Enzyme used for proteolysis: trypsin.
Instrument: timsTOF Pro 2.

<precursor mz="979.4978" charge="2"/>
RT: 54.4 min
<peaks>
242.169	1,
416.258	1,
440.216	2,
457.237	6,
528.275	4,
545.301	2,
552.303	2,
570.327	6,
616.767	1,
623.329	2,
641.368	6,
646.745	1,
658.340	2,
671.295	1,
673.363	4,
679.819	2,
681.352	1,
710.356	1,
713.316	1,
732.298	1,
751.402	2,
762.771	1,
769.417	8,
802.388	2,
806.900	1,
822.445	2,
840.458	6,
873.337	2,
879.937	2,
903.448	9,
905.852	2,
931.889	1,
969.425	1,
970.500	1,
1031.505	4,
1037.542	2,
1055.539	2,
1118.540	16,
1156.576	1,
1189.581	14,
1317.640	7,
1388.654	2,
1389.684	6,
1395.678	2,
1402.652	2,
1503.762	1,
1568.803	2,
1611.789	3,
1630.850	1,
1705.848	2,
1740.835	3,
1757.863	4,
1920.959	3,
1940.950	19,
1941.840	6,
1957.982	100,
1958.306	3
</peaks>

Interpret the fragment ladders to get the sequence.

Charge 2+ and m/z 979.4978 put the neutral mass of the precursor at 1956.981 Da.

y ladder (C-terminus first), start = water + proton (19.018):
y 416.258: +397.240 = an unresolved gap
y 545.301: +129.043 = E
y 673.363: +128.062 = Q
y 802.388: +129.025 = E
y 903.448: +101.060 = T
y 1031.505: +128.057 = Q
y 1118.540: +87.035 = S
y 1189.581: +71.041 = A
y 1317.640: +128.059 = Q
y 1757.863: +440.223 = an unresolved gap
Gap between the last y ion and the whole peptide (MH+): 200.13 = possibly L/I + S, or T + V (order not shown)

With a proton (1.007) as the starting point, the b ladder from the N-terminus reads:
b 457.237: +456.230 = an unresolved gap
b 570.327: +113.090 = L/I
b 641.368: +71.041 = A
b 769.417: +128.049 = Q
b 840.458: +71.041 = A
b 1055.539: +215.081 = possibly N + T, or Q + S (order not shown)
b 1156.576: +101.037 = T

Between the cleavages of b 457.237 and y 1757.863, by the precursor mass: 256.10 = possibly Q + Q

Combined: [gap 200.13][gap 256.10]LAQASQTEQE[gap 397.240]. These steps give only the mass of each gap. Each L may be isoleucine.

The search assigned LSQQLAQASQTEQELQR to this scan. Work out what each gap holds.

LS accounts for the 200.13 gap (calc. 200.116).
QQ accounts for the 256.10 gap (calc. 256.117).
LQR accounts for the 397.240 gap (calc. 397.244).
Peptide mass: 1956.986 Da (calculated).

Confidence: 99%
Assigned peaks: y3 416.258, b4-17 440.216, b4 457.237, y4-17 528.275, y4 545.301, b5-18 552.303, b5 570.327, b6 641.368, y5 673.363, b7-18 751.402, b7 769.417, y6 802.388, y14-17^2 806.900, b8-18 822.445, b8 840.458, y7 903.448, precursor-18^2 970.500, y8 1031.505, b10-18 1037.542, b10 1055.539, y9 1118.540, b11 1156.576, y10 1189.581, y11 1317.640, y12 1388.654, b13-18 1395.678, y14-18 1611.789, y15-17 1740.835, y15 1757.863, precursor 1957.982